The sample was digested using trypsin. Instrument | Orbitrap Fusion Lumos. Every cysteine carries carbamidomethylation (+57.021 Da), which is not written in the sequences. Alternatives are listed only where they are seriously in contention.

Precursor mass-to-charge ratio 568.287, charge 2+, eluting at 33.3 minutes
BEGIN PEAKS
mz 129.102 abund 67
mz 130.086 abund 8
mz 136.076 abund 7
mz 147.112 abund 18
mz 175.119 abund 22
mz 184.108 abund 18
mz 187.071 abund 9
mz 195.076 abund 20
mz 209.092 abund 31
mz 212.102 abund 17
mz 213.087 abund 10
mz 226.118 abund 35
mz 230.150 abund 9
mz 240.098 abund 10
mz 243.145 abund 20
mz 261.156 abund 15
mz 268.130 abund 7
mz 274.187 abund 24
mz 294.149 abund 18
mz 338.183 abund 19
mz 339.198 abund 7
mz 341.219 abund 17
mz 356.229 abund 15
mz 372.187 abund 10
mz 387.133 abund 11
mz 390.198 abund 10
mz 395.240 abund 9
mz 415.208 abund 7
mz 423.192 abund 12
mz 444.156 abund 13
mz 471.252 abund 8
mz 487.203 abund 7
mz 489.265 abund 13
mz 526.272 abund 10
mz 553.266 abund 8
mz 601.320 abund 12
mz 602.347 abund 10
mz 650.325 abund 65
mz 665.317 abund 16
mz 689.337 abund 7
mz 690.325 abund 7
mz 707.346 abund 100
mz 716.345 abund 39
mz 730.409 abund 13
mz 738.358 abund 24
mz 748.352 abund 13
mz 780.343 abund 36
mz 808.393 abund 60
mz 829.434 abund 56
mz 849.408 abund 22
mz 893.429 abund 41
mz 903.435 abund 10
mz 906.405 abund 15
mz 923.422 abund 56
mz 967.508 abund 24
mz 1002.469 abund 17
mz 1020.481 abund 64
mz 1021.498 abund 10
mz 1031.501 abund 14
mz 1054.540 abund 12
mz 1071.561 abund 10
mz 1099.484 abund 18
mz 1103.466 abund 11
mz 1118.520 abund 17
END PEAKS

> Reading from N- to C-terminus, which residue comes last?
Lysine [K].

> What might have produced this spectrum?
NKIDLEEM[+15.9949]K
Confidence: 0.99

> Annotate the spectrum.
147.11 [y1] | 294.15 [y2] | 423.19 [y3] | 665.32 [y5] | 780.34 [y6] | 893.43 [y7] | 243.15 [b2] | 356.23 [b3] | 471.25 [b4] | 129.10 [y1-H2O] | 130.09 [y1-NH3] | 230.15 [y2-CH4SO] | 601.32 [y5-CH4SO] | 716.35 [y6-CH4SO] | 829.43 [y7-CH4SO] | 226.12 [b2-NH3] | 339.20 [b3-NH3]